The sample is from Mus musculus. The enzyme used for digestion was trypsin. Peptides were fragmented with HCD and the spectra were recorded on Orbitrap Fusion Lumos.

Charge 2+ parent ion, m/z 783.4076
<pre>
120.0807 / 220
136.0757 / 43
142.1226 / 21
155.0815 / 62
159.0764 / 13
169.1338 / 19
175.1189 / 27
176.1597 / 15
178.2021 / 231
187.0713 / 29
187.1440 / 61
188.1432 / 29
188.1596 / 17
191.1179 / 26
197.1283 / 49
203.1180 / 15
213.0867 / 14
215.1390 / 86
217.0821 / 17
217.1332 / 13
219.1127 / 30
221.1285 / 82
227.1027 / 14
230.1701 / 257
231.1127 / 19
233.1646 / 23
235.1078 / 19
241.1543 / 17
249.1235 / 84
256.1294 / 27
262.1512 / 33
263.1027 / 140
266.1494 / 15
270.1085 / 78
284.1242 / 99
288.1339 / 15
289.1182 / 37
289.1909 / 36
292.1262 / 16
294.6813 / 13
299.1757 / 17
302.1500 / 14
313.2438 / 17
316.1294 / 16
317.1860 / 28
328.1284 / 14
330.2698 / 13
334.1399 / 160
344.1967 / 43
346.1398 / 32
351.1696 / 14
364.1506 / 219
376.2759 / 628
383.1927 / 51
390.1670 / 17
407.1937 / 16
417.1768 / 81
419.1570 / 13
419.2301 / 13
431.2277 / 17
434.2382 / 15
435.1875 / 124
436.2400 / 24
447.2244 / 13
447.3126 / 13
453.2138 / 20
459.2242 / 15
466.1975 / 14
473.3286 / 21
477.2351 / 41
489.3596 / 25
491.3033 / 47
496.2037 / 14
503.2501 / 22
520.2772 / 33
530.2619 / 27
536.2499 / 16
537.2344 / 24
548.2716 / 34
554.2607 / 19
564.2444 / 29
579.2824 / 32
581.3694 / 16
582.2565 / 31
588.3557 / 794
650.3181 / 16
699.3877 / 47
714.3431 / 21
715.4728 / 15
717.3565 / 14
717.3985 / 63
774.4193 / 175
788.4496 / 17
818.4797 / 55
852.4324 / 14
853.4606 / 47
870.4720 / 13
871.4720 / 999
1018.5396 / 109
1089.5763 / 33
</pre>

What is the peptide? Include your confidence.
ITFDAFPGEPDK[+229.1629] (0.99)

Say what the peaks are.
120.08 = imm. F, 155.08 = int(PG), 159.08 = int(DA-CO), 187.07 = int(DA), 187.14 = a2, 191.12 = int(AF-CO), 197.13 = b2-H2O, 213.09 = int(PD), 215.14 = b2, 219.11 = int(AF), 221.13 = int(TF-CO), 227.10 = int(EP), 230.17 = whole tag, 231.11 = int(TF-H2O), 235.11 = int(FD-CO), 249.12 = int(TF), 263.10 = int(FD), 284.12 = int(PGE), 302.15 = int(FPG), 334.14 = int(FDA), 344.20 = b3-H2O, 346.14 = int(TFD-H2O), 364.15 = int(TFD), 376.28 = y1, 435.19 = int(TFDA), 436.24 = y6^2+, 459.22 = b4-H2O, 477.24 = b4, 491.30 = y2, 496.20 = int(PGEPD), 520.28 = a5, 530.26 = b5-H2O, 548.27 = b5, 588.36 = y3, 699.39 = y4-H2O, 717.40 = y4, 774.42 = y5, 853.46 = y6-H2O, 871.47 = y6, 1018.54 = y7, 1089.58 = y8

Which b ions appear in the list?
b2, b4 and b5.

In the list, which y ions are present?
y1, y2, y3, y4, y5, y6, y7 and y8.